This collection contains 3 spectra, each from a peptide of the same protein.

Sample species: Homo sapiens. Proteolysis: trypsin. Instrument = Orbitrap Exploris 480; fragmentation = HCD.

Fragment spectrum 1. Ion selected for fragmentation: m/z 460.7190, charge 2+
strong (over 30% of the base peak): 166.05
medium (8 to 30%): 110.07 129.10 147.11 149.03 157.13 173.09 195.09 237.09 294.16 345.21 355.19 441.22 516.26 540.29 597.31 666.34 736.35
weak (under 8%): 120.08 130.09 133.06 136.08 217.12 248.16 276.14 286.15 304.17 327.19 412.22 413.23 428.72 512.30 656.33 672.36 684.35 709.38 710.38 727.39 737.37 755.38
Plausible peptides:
1. HGVFVGSAM[Oxidation] [high]
Peak identities:
* 166.05 = y1
* 237.09 = y2
* 195.09 = b2
* 294.16 = b3
* 441.22 = b4
* 540.29 = b5
* 597.31 = b6
* 684.35 = b7
* 755.38 = b8
* 173.09 = y2-CH4SO
* 276.14 = b3-H2O
* 666.34 = b7-H2O
* 737.37 = b8-H2O
* 413.23 = a4
* 512.30 = a5
* 727.39 = a8
* 428.72 = precursor-CH4SO²⁺
* 304.17 = int. GVF
* 110.07 = imm(H)
* 120.08 = imm(F)

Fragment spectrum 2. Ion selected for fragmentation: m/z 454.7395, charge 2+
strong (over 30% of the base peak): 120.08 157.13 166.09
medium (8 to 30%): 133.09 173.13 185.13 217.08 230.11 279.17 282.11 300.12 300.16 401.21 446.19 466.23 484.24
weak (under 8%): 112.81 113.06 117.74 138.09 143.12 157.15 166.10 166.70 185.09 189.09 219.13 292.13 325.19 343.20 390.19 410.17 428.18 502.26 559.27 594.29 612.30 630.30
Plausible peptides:
1. AIDTTQLF [high]
Peak identities:
* 166.09 = y1
* 279.17 = y2
* 185.13 = b2
* 300.16 = b3
* 401.21 = b4
* 502.26 = b5
* 630.30 = b6
* 484.24 = b5-H2O
* 612.30 = b6-H2O
* 157.13 = a2
* 189.09 = int. DT-CO
* 217.08 = int. DT
* 230.11 = int. TQ
* 325.19 = int. TQL-H2O
* 343.20 = int. TQL
* 446.19 = int. DTTQ
* 120.08 = imm(F)

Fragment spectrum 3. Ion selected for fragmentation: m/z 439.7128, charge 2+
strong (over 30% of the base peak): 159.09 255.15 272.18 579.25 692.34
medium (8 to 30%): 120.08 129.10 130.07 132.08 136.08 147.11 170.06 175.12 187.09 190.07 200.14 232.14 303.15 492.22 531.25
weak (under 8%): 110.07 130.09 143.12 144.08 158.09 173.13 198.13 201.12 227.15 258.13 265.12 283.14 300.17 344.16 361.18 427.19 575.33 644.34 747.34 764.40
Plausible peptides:
1. WLSMEGR [high]
Peak identities:
* 175.12 = y1
* 232.14 = y2
* 361.18 = y3
* 492.22 = y4
* 579.25 = y5
* 692.34 = y6
* 300.17 = b2
* 158.09 = y1-NH3
* 344.16 = y3-NH3
* 272.18 = a2
* 173.13 = int. LS-CO
* 201.12 = int. LS
* 159.09 = imm(W)

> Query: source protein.
Phosphoenolpyruvate carboxykinase [GTP], mitochondrial (PCK2, Q16822).

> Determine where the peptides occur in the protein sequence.
HGVFVGSAM (470-478), WLSMEGR (515-521), AIDTTQLF (589-596).

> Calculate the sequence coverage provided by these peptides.
4% (24 of 640 residues).